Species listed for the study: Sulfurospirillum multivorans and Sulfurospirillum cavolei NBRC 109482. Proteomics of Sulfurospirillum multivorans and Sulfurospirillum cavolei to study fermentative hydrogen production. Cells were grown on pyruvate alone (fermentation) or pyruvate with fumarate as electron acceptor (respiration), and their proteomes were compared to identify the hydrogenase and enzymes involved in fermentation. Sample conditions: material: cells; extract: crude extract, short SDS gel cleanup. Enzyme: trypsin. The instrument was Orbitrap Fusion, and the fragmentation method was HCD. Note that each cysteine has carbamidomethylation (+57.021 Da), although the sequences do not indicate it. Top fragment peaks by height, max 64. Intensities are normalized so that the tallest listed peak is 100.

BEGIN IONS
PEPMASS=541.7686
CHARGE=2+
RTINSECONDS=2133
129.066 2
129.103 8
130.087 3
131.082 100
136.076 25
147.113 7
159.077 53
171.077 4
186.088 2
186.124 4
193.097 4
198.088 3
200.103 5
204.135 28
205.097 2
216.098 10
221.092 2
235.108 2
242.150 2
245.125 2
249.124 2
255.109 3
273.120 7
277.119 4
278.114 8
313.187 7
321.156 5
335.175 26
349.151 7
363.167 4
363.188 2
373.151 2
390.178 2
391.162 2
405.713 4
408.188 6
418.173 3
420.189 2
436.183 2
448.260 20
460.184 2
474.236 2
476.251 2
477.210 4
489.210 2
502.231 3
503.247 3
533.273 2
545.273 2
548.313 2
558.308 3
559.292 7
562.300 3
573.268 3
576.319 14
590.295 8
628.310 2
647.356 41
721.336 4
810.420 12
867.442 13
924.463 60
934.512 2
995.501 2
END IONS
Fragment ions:
| m/z | ion |
|---|---|
| 147.113 | y1+ |
| 204.135 | y2+ |
| 335.175 | y3+ |
| 448.260 | y4+ |
| 576.319 | y5+ |
| 647.356 | y6+ |
| 810.420 | y7+ |
| 405.713 | y7++ |
| 867.442 | y8+ |
| 924.463 | y9+ |
| 995.501 | y10+ |
| 159.077 | b2+ |
| 216.098 | b3+ |
| 273.120 | b4+ |
| 436.183 | b5+ |
| 129.103 | y1-H2O+ |
| 130.087 | y1-NH3+ |
| 186.124 | y2-H2O+ |
| 559.292 | y5-NH3+ |
| 198.088 | b3-H2O+ |
| 255.109 | b4-H2O+ |
| 418.173 | b5-H2O+ |
| 489.210 | b6-H2O+ |
| 131.082 | a2+ |
| 245.125 | a4+ |
| 408.188 | a5+ |
| 129.066 | int. AG |
| 186.088 | int. AGG |
| 193.097 | int. GY-CO |
| 200.103 | int. AQ |
| 221.092 | int. GY |
| 235.108 | int. YA |
| 242.150 | int. QL |
| 278.114 | int. GGY |
| 313.187 | int. AQL |
| 349.151 | int. AGGY |
| 363.167 | int. YAQ |
| 420.189 | int. GYAQ |
| 476.251 | int. YAQL |
| 136.076 | imm. Y |
Best hit: SAGGYAQLMGK - 99%
Molecular formula: C46H75N13O15S; Calculated monoisotopic mass: 1081.5226 Da; Backbone bonds with an ion: 10 of 10; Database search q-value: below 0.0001; Protein match: Large ribosomal subunit protein uL2 (rplB, A0AA86AND8); Location: 158-168; Organism: Sulfurospirillum multivorans; Neutral mass: 1081.523 Da; Residues the ladder does not order: none